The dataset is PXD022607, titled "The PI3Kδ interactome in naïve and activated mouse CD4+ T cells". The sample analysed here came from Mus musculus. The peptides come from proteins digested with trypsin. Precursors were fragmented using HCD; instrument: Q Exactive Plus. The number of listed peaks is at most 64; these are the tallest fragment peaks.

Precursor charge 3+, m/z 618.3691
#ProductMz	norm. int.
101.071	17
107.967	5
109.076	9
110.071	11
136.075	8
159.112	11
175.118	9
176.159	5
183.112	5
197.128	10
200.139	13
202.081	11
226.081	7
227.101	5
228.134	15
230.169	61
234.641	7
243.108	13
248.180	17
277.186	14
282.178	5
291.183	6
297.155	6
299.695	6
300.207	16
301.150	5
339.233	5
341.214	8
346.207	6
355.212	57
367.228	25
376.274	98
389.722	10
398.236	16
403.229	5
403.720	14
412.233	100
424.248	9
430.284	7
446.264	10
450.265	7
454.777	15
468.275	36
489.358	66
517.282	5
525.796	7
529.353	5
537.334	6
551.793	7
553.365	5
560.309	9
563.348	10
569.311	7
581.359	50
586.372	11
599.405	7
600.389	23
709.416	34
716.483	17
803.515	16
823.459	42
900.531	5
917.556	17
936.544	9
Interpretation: (+229.16)-HTLQNINSVQLK(+229.16)
Confidence: 0.99
Share of listed intensity explained: 79% | Bond coverage: 10 of 11 | Organism: Mus musculus | Neutral mass: 1852.085 Da | Order taken from the database: V9-Q10
Explained peaks:
101.07 → imm. Q
110.07 → imm. H
200.14 → int NI-CO
202.08 → int NS
228.13 → int NI
230.17 → intact tag
234.64 → b2++
243.11 → int QN
282.18 → b3-H2O++
291.18 → b3++
301.15 → int NSV
339.23 → a1
341.21 → int VQL
346.21 → b4-H2O++
355.21 → b4++
367.23 → b1
376.27 → y1
403.23 → b5-H2O++
403.72 → b5-NH3++
412.23 → b5++
450.27 → b2-H2O
468.28 → b2
489.36 → y2
517.28 → b7-NH3++
525.80 → b7++
553.37 → a3
560.31 → b8-H2O++
563.35 → b3-H2O
569.31 → b8++
581.36 → b3
599.41 → y3-H2O
600.39 → y3-NH3
709.42 → b4
716.48 → y4
803.52 → y5
823.46 → b5
900.53 → y6-NH3
917.56 → y6
936.54 → b6